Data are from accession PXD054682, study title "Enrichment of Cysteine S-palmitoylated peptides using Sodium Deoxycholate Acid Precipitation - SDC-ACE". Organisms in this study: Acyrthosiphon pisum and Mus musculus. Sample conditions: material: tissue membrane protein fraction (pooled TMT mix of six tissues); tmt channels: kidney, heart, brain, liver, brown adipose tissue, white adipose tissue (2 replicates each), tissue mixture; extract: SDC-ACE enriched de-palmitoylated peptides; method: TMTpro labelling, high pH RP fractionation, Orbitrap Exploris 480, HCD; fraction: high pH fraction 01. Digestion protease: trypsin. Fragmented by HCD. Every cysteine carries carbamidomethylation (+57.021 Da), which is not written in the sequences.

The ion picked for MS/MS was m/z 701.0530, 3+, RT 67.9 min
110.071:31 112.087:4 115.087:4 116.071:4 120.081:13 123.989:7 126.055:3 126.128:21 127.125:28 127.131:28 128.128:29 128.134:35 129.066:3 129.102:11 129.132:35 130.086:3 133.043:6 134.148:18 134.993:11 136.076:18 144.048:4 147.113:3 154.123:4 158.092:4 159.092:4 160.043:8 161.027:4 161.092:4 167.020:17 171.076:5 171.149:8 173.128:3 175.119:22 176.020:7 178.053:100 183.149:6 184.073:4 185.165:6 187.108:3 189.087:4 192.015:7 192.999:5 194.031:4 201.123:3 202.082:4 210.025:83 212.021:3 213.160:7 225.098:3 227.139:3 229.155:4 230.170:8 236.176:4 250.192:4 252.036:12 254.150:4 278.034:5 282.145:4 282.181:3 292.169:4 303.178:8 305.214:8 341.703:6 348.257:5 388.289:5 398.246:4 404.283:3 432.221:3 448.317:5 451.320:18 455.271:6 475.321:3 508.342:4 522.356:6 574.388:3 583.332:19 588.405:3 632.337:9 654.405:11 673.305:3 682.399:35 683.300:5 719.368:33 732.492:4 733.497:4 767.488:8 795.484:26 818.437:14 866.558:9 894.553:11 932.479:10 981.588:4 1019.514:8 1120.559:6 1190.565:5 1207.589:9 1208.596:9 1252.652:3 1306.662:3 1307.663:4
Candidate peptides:
#1 RQGIQVLVSTSNVSSLEGAR (confidence 0.99)
Share of listed intensity explained: 28%
Taxon: Mus musculus
Residues whose order the peaks leave open: R1-I4, S15-L16, G18-A19
Ions assigned: R-NH3 immonium (112.087), y1-NH3 (158.092), y1 (175.119), b5²⁺ (292.169), y3 (303.178), b6²⁺ (341.703), b7²⁺ (398.246), y4 (432.221), b4 (455.271), b5 (583.332), y6 (632.337), a6 (654.405), b6 (682.399), y7 (719.368), a7 (767.488), b7 (795.484), y8 (818.437), a8 (866.558), b8 (894.553), y9 (932.479), b9 (981.588), y10 (1019.514), y11 (1120.559), y12-NH3 (1190.565), y12 (1207.589), y12 13C (1208.596), y13 (1306.662), y13 13C (1307.663)